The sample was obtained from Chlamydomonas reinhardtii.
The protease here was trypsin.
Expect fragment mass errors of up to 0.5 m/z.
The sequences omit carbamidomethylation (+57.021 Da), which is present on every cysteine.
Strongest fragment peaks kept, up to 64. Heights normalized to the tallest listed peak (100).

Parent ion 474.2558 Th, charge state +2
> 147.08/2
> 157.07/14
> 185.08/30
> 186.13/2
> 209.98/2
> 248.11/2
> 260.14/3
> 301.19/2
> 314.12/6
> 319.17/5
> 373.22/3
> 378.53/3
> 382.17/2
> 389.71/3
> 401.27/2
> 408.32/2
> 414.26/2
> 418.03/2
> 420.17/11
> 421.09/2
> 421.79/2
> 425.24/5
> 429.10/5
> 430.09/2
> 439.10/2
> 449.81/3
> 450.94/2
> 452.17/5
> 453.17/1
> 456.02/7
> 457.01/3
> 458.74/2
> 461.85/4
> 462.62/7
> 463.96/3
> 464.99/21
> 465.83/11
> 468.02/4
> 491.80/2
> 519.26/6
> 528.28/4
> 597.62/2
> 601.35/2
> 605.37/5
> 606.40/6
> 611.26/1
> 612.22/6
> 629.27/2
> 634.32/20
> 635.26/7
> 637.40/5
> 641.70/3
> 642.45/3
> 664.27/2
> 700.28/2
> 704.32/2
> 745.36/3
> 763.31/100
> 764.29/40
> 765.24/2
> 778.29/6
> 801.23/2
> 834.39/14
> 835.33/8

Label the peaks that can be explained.
y1 at 147.08; y2 at 248.11; y3 at 319.17; y4 at 420.17; y5 at 519.26; y5^2 at 260.14; y6 at 634.32; y7 at 763.31; y8 at 834.39; b2 at 185.08; b3 at 314.12; b4 at 429.10; b5 at 528.28; b6 at 629.27; b7 at 700.28; y7-18 at 745.36; a2 at 157.07; prec-18^2 at 464.99; y4 iso1 at 421.09; y6 iso1 at 635.26; y7 iso1 at 764.29; y8 iso1 at 835.33

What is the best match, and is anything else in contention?
LAEDVTATK (prob. 0.99)

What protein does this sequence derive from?
PCI domain-containing protein (CHLRE_14g632775v5, A0A2K3CYU3), residues 63 to 71.